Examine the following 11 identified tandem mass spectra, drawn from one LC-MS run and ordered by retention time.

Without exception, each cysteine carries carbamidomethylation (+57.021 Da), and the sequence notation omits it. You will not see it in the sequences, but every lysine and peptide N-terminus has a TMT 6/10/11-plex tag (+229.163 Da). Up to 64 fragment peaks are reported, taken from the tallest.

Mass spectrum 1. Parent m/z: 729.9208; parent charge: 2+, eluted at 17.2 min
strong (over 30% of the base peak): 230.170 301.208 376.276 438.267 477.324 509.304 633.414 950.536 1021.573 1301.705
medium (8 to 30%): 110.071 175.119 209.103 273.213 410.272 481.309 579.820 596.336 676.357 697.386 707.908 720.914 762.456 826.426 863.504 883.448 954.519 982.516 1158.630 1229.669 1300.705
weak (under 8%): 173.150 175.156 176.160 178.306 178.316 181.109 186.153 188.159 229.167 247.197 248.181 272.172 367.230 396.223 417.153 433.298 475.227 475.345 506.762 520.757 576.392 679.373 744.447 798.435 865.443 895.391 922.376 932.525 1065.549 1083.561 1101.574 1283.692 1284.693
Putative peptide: AHASTEGVTK, 0.99
Monoisotopic mass: 1457.8244 Da; Mass error: +1.8 ppm; Share of listed intensity explained: 74%; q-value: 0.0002
Peak assignments:
intact tag 230.170
b2 438.267
b1 301.208
y7 950.536
y8 1021.573
y4 633.414
y2 477.324
y1 376.276
b3 509.304
a1 273.213
y9 1158.630
y6 863.504
b8 982.516
b6 826.426
b7 883.448
a2 410.272
y5 762.456
int. HA 209.103
b4 596.336
parent-H2O++ 720.914
Imm-H 110.071
b5 697.386
a3 481.309
y9++ 579.820
a8 954.519
y3 576.392
b9 1083.561
y7-H2O 932.525
b9-H2O 1065.549
a6 798.435
y5-H2O 744.447
int. HA-CO 181.109
b7-H2O 865.443
b5-H2O 679.373

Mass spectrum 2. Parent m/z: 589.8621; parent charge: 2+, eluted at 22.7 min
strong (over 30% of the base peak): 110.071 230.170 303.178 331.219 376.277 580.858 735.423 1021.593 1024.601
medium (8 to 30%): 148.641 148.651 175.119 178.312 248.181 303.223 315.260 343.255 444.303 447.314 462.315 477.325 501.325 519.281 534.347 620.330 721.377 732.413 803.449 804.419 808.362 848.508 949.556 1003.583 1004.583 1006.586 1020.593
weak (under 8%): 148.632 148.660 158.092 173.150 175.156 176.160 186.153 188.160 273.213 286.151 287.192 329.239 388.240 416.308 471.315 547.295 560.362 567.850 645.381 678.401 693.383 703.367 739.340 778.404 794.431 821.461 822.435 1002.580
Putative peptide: TLGSGSAK, 0.99
Monoisotopic mass: 1177.7072 Da; Mass error: +2.0 ppm; Share of listed intensity explained: 39%; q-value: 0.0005; Species: Arabidopsis thaliana
Peak assignments:
intact tag 230.170
y1 376.277
parent-H2O++ 580.858
b1 331.219
y6 735.423
y7 848.508
b2 444.303
a1 303.223
y2 447.314
b3 501.325
b7 803.449
y3 534.347
b6 732.413
a2 416.308
y5 678.401
b5 645.381

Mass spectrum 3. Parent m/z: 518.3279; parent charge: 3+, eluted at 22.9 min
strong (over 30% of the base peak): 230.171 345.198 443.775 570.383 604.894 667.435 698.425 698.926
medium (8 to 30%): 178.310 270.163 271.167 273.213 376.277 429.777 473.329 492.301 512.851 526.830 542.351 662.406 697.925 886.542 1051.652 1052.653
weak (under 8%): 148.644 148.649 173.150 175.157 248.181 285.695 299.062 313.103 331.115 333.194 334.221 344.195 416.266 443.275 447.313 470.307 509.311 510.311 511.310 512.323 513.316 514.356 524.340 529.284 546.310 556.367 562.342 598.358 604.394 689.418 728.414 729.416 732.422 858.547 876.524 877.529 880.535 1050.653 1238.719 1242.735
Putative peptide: DPSKPPPK, 0.99
Monoisotopic mass: 1551.9593 Da; Mass error: +1.6 ppm; Share of listed intensity explained: 53%; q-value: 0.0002
Peak assignments:
y7++ 604.894
y4 667.435
b1 345.198
intact tag 230.171
b4++ 443.775
y3 570.383
y2 473.329
y1 376.277
int. PSK 542.351
b5++ 492.301
b4 886.542
y5++ 512.851
y4++ 334.221
y3++ 285.695
y6++ 556.367
parent-H2O+++ 512.323
int. PSK-H2O 524.340
b3 529.284
a4 858.547

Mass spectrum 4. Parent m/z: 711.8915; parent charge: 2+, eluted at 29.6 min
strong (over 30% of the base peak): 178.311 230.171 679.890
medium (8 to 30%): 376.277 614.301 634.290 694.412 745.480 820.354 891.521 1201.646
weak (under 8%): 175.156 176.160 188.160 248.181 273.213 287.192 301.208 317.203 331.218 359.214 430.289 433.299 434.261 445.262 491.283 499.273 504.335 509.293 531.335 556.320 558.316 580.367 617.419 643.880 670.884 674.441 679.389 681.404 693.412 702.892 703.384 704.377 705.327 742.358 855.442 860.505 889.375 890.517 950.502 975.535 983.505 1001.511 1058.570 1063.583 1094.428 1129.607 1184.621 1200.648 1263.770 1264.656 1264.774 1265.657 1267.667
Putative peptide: AM[+15.9949]DDAGLQK, 0.90
Monoisotopic mass: 1421.7590 Da; Mass error: +6.6 ppm; Share of listed intensity explained: 50%; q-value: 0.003
Peak assignments:
parent-CH4SO++ 679.890
intact tag 230.171
y1 376.277
y5 745.480
b4-CH4SO 614.301
y6 860.505
b3-CH4SO 499.273
b1 301.208
y2 504.335
a1 273.213
b8-CH4SO 983.505
b7-CH4SO 855.442
y4 674.441
y8-CH4SO 1058.570
b6-CH4SO 742.358
y7 975.535
y3 617.419

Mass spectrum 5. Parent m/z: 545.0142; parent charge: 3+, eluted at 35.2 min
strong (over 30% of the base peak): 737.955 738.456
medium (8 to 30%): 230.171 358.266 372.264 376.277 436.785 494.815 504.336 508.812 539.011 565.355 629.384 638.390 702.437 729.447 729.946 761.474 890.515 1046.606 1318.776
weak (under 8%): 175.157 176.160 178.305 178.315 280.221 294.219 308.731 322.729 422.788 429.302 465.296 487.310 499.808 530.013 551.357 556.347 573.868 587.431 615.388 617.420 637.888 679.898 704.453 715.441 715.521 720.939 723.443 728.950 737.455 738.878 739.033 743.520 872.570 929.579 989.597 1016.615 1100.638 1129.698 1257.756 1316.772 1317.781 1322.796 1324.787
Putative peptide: KGVEGSLQK, 0.99
Monoisotopic mass: 1632.0179 Da; Mass error: +1.8 ppm; Share of listed intensity explained: 47%; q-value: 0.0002
Peak assignments:
intact tag 230.171
b6++ 508.812
y1-H2O 358.266
b4++ 436.785
y2 504.336
y5 761.474
y1 376.277
y6 890.515
b8++ 629.384
b3++ 372.264
parent-H2O+++ 539.011
b7++ 565.355
y8 1046.606
b2++ 322.729
b5++ 465.296
y3 617.420
y4 704.453
b6 1016.615
b7 1129.698
b3 743.520
b8 1257.756
y2-NH3 487.310
b1++ 294.219
a3 715.521
b1 587.431
b5 929.579
b4 872.570
b7-H2O++ 556.347
b6-H2O++ 499.808

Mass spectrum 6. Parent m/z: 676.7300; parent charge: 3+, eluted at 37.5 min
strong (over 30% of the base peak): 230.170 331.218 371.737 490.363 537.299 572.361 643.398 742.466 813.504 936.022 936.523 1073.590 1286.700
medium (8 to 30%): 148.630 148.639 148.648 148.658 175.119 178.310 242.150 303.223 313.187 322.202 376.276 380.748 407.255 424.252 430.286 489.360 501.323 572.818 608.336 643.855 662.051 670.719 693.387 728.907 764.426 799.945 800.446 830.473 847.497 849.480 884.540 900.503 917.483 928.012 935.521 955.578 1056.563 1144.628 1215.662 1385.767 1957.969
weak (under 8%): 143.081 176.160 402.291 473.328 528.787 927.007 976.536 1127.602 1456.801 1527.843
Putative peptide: TVAAAVAAAPENSNKR, 0.90
Monoisotopic mass: 2027.1529 Da; Mass error: +7.5 ppm; Share of listed intensity explained: 69%; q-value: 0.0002
Peak assignments:
b5 643.398
y7 1073.590
intact tag 230.170
y7++ 537.299
b4 572.361
b6 742.466
b7 813.504
y10 1286.700
b1 331.218
y7-NH3 1056.563
y8 1144.628
y9 1215.662
b3 501.323
y5++ 424.252
b8 884.540
b2 430.286
b9 955.578
y14++ M+1 800.446
y8++ 572.818
y15++ 849.480
y10++ 643.855
int. VAA 242.150
y13++ 764.426
y14++ 799.945
y1 175.119
int. VAAA 313.187
a1 303.223
y11++ 693.387
parent-H2O+++ 670.719
y5 847.497
y5-NH3 830.473
y12++ 728.907
y11 1385.767
y9++ 608.336
y7-NH3++ 528.787
y12 1456.801
y8-NH3 1127.602
int. AA 143.081
y13 1527.843
a2 402.291
a3 473.328
y6 976.536

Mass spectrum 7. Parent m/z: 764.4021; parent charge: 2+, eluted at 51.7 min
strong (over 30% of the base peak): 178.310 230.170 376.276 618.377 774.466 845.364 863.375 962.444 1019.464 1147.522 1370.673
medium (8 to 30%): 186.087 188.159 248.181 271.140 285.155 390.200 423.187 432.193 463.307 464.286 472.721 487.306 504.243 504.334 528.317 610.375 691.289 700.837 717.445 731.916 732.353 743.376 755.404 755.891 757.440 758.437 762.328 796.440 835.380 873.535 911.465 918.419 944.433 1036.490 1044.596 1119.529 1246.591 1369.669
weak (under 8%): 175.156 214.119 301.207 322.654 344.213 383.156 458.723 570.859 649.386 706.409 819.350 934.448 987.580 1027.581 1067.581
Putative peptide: CNIDGEFSK, 0.90
Monoisotopic mass: 1526.7805 Da; Mass error: +6.0 ppm; Share of listed intensity explained: 20%; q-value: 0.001
Peak assignments:
intact tag 230.170
y1 376.276
y5 796.440
b2 504.243
b4 732.353
b6 918.419
b1 390.200
y2 463.307
y6 911.465
y3 610.375

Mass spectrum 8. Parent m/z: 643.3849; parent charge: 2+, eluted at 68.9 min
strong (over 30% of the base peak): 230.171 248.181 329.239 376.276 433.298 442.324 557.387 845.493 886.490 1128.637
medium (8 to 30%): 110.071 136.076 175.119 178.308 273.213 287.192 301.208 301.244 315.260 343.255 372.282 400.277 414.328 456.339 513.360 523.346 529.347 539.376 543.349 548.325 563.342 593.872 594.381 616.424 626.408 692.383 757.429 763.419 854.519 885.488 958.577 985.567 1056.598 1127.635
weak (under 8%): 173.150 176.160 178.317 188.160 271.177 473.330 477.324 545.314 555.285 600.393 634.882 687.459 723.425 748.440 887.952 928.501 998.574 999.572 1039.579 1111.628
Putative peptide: GIYEAFK, 0.99
Monoisotopic mass: 1284.7484 Da; Mass error: +5.3 ppm; Share of listed intensity explained: 27%; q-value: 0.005; Species: Arabidopsis thaliana
Peak assignments:
intact tag 230.171
y1 376.276
y5 886.490
b2 400.277
y3 594.381
b4 692.383
a2 372.282
b5 763.419
b1 287.192
Imm-Y 136.076
b3 563.342
y2 523.346
y6 999.572
y4 723.425

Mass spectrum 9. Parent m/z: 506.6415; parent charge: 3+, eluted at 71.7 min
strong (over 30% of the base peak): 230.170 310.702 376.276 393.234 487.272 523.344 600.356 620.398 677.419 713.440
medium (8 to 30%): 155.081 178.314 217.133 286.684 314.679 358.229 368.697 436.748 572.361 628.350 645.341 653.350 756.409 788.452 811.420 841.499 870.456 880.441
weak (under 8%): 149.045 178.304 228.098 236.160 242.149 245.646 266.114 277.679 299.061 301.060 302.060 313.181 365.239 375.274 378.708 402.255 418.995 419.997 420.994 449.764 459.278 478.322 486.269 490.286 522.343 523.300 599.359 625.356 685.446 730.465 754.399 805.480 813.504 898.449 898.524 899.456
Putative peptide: QEILQGPFK, 0.99
Monoisotopic mass: 1516.9019 Da; Mass error: +0.5 ppm; Share of listed intensity explained: 62%; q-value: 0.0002
Peak assignments:
b3 600.356
b2 487.272
y1 376.276
y2 523.344
y4 677.419
b4 713.440
y3 620.398
intact tag 230.170
y3++ 310.702
y5-NH3 788.452
b5 841.499
a3 572.361
b1 358.229
int. GP 155.081
b6 898.524
a4 685.446
a2 459.278
y5 805.480
int. LQ 242.149
a5 813.504

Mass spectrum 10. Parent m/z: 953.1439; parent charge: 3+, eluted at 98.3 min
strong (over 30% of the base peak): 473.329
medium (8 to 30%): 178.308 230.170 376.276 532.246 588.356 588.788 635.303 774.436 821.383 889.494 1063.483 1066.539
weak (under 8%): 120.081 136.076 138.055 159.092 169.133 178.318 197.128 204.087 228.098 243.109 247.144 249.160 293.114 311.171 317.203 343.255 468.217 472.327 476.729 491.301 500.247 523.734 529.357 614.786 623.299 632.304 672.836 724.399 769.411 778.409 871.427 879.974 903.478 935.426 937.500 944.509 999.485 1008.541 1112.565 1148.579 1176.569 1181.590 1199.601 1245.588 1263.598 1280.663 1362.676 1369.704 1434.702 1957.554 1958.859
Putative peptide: GNSM[+15.9949]WNQLSVASGTLYEWDPK, 0.99
Monoisotopic mass: 2856.4158 Da; Mass error: -2.1 ppm; Share of listed intensity explained: 62%; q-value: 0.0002; Species: Arabidopsis thaliana
Peak assignments:
y2 473.329
y1 376.276
intact tag 230.170
b4 635.303
b7 1063.483
y6 1066.539
y4 774.436
b5 821.383
y3 588.356
b6 935.426
b8 1176.569
y5 903.478
b9 1263.598
Imm-Y 136.076
b7-CH4SO 999.485
Imm-W 159.092
b9-H2O 1245.588
b8-CH4SO 1112.565
b9-CH4SO 1199.601
int. YE 293.114
b6-CH4SO 871.427
y8 1280.663
a8 1148.579
b10 1362.676
int. NQ 243.109
b11-CH4SO 1369.704

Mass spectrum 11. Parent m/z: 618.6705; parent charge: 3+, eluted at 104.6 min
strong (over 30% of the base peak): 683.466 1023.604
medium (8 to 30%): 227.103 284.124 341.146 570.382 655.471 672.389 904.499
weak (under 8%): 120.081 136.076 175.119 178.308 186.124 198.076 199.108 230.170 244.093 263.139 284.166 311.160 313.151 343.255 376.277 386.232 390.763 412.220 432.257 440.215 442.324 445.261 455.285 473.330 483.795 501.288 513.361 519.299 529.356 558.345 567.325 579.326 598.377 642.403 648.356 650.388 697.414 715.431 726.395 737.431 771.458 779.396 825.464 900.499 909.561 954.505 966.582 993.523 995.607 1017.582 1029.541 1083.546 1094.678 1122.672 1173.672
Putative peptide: TNLNVEEVFFSIGR, 0.90
Monoisotopic mass: 1852.9886 Da; Mass error: +0.6 ppm; Share of listed intensity explained: 14%; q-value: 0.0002; Species: Arabidopsis thaliana
Peak assignments:
b4 672.389
y6 726.395
Imm-F 120.081
y5 579.326
b7 1029.541
b5 771.458
intact tag 230.170
b2 445.261
y8 954.505
y4 432.257
y7 825.464
b3 558.345
b6 900.499
y9 1083.546
y1 175.119

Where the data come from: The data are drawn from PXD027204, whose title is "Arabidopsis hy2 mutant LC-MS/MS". Sample origin: Arabidopsis thaliana. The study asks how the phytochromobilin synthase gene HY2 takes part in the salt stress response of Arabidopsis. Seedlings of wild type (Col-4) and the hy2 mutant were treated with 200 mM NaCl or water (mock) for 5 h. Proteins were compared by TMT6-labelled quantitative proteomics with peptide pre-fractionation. Seedlings lysed in urea/SDS buffer, FASP digestion, TMT6 labelling, offline pre-fractionation on Ultimate 3000, nano-LC-MS/MS on Orbitrap Fusion Lumos with EASY-nLC; Proteome Discoverer 2.1 and Scaffold Q+. Conditions of this sample: strain: Col-4; material: seedlings; genotype: wild type; medium: half-strength Murashige and Skoog, 1% sucrose, agar; fraction: 5. Proteins were cut into peptides with trypsin. Instrument used: Orbitrap Fusion Lumos. Fragmentation used: HCD.